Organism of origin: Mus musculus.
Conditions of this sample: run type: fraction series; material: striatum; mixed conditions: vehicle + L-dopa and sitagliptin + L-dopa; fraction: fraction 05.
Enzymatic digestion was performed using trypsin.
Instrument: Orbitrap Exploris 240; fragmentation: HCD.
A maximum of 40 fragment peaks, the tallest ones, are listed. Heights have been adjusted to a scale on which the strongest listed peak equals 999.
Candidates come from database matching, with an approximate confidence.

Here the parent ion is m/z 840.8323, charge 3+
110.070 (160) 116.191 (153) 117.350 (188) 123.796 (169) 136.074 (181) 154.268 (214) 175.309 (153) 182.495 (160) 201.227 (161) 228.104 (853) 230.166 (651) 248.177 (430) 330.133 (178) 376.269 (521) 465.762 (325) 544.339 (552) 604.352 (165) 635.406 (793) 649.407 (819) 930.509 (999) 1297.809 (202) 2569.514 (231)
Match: [TMT6plex]-ATAGISK[TMT6plex]PLPPVPPSIC[Carbamidomethyl]K[TMT6plex] (low)
Labelled peaks: 930.509 is y6 | 649.407 is b9^2 | 230.166 is tag ion | 544.339 is b7^2 | 376.269 is y1 | 465.762 is y6^2 | 1297.809 is b9